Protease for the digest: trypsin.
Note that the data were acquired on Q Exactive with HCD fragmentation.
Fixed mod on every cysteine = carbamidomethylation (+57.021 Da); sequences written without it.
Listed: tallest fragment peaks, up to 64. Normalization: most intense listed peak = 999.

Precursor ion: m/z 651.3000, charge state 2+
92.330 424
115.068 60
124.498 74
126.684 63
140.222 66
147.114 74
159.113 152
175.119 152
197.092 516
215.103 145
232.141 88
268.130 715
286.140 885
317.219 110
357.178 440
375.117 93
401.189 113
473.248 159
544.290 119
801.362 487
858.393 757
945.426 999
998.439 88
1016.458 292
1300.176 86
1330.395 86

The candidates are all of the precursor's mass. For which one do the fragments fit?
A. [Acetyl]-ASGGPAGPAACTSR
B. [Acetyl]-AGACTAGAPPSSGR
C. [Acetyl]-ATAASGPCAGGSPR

C, sequence [Acetyl]-ATAASGPCAGGSPR.

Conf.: 99%
Matched peaks: y1 at 175.119, y5 at 473.248, y6 at 544.290, y8 at 801.362, y8++ at 401.189, y9 at 858.393, y10 at 945.426, y11 at 1016.458, b2 at 215.103, b3 at 286.140, b4 at 357.178, y11-H2O at 998.439, b2-H2O at 197.092, b3-H2O at 268.130